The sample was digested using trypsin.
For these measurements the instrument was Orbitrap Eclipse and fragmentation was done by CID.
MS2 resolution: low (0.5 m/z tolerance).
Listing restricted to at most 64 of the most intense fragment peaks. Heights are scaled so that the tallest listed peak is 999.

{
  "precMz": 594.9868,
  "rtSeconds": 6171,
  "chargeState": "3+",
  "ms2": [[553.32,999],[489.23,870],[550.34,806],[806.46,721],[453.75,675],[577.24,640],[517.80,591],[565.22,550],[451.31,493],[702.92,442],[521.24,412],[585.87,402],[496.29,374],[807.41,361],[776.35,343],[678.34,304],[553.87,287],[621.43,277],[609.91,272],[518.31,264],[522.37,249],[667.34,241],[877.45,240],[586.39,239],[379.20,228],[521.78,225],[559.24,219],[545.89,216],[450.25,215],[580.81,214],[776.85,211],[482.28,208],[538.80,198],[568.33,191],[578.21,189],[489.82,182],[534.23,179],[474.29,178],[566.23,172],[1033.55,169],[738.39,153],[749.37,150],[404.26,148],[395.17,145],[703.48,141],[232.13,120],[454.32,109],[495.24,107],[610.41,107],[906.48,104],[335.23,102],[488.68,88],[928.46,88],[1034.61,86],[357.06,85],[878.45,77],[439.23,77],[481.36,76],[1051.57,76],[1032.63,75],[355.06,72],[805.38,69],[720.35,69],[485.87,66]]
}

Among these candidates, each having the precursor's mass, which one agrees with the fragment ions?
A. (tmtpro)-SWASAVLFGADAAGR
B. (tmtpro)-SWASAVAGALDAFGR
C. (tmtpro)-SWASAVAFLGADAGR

B
Matches (b and y ions) = 8 for A, 13 for B and 10 for C.

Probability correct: 0.99
Ion assignments:
232.13,y2
379.20,y3
439.23,y9++
450.25,y4
488.68,y10++
517.80,b8++
550.34,a2
553.32,b9++
565.22,y5
566.23,y5 M+1
609.91,b10++
621.43,a3
667.34,b11++
678.34,y6
702.92,b12++
749.37,y7
776.35,b13++
805.38,b14++
806.46,y8
877.45,y9
906.48,b6